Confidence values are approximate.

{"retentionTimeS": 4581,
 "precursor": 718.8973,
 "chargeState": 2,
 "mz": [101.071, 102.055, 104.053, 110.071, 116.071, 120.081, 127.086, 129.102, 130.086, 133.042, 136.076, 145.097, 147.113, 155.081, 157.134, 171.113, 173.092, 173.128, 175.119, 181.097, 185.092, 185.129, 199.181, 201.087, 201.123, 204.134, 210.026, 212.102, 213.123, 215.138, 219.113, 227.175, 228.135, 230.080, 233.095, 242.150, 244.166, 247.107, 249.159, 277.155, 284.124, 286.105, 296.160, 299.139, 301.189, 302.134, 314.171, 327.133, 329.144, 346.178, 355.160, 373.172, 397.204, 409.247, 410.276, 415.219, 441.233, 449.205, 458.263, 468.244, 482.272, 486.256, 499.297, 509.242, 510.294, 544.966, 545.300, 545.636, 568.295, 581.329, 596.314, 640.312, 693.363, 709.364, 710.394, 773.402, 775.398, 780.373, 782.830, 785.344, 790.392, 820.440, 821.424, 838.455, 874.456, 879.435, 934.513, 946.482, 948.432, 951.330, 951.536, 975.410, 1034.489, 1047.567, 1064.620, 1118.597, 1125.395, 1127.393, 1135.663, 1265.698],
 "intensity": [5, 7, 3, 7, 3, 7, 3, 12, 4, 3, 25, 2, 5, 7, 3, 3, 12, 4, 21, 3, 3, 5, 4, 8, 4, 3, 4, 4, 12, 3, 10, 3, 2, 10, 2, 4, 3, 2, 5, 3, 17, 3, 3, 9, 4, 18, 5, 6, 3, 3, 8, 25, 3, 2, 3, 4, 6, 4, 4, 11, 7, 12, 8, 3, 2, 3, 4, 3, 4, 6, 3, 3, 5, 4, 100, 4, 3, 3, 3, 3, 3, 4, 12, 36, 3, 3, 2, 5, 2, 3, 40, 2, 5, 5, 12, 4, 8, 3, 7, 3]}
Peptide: ATEALLQPNPNIR - 99%
Mods: none; Molecular formula: C62H105N19O20; Monoisotopic mass: 1435.7783 Da; Precursor mass error: +1.2 ppm; Explained intensity: 60%; Cleavages seen: 8 of 12; Protein match: BAR domain-containing protein (DPMN_151353, A0A9D4J782)
What each peak is:
m/z 175.119: y1
m/z 499.297: y4
m/z 710.394: y6
m/z 838.455: y7
m/z 951.536: y8
m/z 1064.620: y9
m/z 1135.663: y10
m/z 173.092: b2
m/z 302.134: b3
m/z 373.172: b4
m/z 486.256: b5
m/z 482.272: y4-NH3
m/z 596.314: y5-NH3
m/z 693.363: y6-NH3
m/z 821.424: y7-NH3
m/z 934.513: y8-NH3
m/z 155.081: b2-H2O
m/z 284.124: b3-H2O
m/z 355.160: b4-H2O
m/z 468.244: b5-H2O
m/z 581.329: b6-H2O
m/z 145.097: a2
m/z 458.263: a5
m/z 157.134: int AL-CO
m/z 185.129: int AL
m/z 199.181: int LL-CO
m/z 201.087: int EA
m/z 212.102: int PN
m/z 227.175: int LL
m/z 228.135: int NI
m/z 242.150: int LQ
m/z 296.160: int EAL-H2O
m/z 314.171: int EAL
m/z 415.219: int TEAL
m/z 101.071: imm(Q)
m/z 102.055: imm(E)

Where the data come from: The biological source of the sample is Dreissena rostriformis bugensis. Experimental condition: material: digestive gland. Protease: trypsin. Spectra from Q Exactive HF-X.